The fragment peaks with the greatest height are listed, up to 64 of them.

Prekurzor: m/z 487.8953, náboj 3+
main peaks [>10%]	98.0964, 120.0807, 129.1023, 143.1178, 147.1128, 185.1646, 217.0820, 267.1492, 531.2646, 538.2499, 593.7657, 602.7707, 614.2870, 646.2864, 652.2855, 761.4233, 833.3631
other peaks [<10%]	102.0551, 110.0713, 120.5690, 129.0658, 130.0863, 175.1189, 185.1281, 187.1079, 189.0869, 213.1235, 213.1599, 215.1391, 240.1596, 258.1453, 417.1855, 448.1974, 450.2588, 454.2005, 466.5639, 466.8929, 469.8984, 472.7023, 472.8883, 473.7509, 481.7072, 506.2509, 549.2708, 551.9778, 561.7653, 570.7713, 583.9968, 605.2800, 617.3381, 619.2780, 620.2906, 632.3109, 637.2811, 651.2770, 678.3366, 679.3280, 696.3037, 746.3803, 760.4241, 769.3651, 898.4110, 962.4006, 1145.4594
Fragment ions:
- y1, 147.1128
- y4, 549.2708
- y5, 696.3037
- y6, 833.3631
- y6²⁺, 417.1855
- y7, 962.4006
- y7²⁺, 481.7072
- y8²⁺, 538.2499
- y9²⁺, 602.7707
- y10²⁺, 646.2864
- b2, 258.1453
- b9²⁺, 593.7657
- y1-H2O, 129.1023
- y1-NH3, 130.0863
- y4-H2O, 531.2646
- y5-CH4SO, 632.3109
- y6-CH4SO, 769.3651
- y7-CH4SO, 898.4110
- y7-H2O²⁺, 472.7023
- y8-CH4SO²⁺, 506.2509
- y9-CH4SO²⁺, 570.7713
- y10-CH4SO²⁺, 614.2870
- y10-H2O²⁺, 637.2811
- a1, 143.1178
- prec-CH4SO³⁺, 466.5639
- internal-SE-CO, 189.0869
- internal-SE, 217.0820
- imm(E), 102.0551
- imm(H), 110.0713
ID: [+57.0215]-LSELEHM[+15.9949]C[+57.0215]LEK (confidence 80%)
Neutral mass: 1460.664 Da

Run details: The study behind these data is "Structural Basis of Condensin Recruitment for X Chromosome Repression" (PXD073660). The sample was taken from Caenorhabditis elegans. The sample: treatment: BS3 cross-linking; dose: 0.5 mM BS3; extract: in-gel trypsin digest of cross-linked bands. Proteins were digested with trypsin. The spectra were recorded on Orbitrap Ascend.